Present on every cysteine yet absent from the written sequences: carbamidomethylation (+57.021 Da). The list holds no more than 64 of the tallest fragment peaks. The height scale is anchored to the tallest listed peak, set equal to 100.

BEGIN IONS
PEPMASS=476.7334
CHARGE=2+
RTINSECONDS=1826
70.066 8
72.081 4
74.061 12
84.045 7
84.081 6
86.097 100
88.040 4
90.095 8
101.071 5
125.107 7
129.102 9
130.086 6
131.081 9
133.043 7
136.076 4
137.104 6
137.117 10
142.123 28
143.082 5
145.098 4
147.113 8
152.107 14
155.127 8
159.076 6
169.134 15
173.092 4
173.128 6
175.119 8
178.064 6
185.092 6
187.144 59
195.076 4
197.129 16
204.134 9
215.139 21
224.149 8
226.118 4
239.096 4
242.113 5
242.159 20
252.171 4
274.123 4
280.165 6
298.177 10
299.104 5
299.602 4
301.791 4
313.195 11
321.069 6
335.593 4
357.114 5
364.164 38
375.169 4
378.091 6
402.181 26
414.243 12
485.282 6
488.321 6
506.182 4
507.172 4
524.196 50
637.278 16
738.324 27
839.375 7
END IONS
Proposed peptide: LTTLCCGK
Match confidence: high
Not ruled out: n/a
Modified residues: only the fixed ones | Mass error: +0.5 ppm | Bonds covered: 7 of 7 | Protein match: Rhodopsin (Rho, P15409) | Position in protein: 318-325 | Taxon: Mus musculus | Observed mass: 951.452 Da | Termini: one end was not made by the enzyme
Ion assignments: y1 (147.113), y2 (204.134), y3 (364.164), y4 (524.196), y5 (637.278), y6 (738.324), y7 (839.375), b2 (215.139), y1-H2O (129.102), y1-NH3 (130.086), y4-H2O (506.182), y4-NH3 (507.172), b2-H2O (197.129), b3-H2O (298.177), a2 (187.144), internal LC (274.123), internal CC (321.069), internal TLC (375.169), internal CCG (378.091), T immonium (74.061), K-NH3 immonium (84.081), L/I immonium (86.097), C(cam) immonium (133.043)

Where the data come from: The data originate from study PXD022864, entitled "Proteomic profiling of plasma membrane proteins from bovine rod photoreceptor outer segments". The study's record names Bos taurus and Mus musculus. Conditions of this sample: material: retina serial section; section number: 2. Digestion enzyme: trypsin. Instrument: Q Exactive HF; fragmentation: HCD.